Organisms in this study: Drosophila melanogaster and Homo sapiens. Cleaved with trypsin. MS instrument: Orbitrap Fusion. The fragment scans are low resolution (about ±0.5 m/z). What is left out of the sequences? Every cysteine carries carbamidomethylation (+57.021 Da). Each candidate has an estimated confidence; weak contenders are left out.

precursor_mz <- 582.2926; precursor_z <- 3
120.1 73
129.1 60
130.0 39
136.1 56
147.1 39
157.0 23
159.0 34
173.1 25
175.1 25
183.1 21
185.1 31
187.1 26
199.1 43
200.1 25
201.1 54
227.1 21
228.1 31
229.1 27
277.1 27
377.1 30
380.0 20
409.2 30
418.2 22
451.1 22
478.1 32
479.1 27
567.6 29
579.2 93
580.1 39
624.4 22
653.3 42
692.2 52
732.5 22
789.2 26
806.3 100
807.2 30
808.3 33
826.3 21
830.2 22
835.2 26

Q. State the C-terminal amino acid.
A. K, lysine.

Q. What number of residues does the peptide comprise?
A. Length: 15 residues.

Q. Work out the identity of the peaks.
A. 147.1 (y1); 377.1 (y3); 478.1 (y4); 579.2 (y5); 692.2 (y6); 806.3 (y7); 380.0 (b3); 826.3 (b7); 129.1 (y1-H2O); 451.1 (a4 or y8-H2O 2+); 120.1 (imm(F)); 136.1 (imm(Y)); 580.1 (y5 isotope); 807.2 (y7 isotope)

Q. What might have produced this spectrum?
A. {"YSEVFEAINITTTEK": "high"}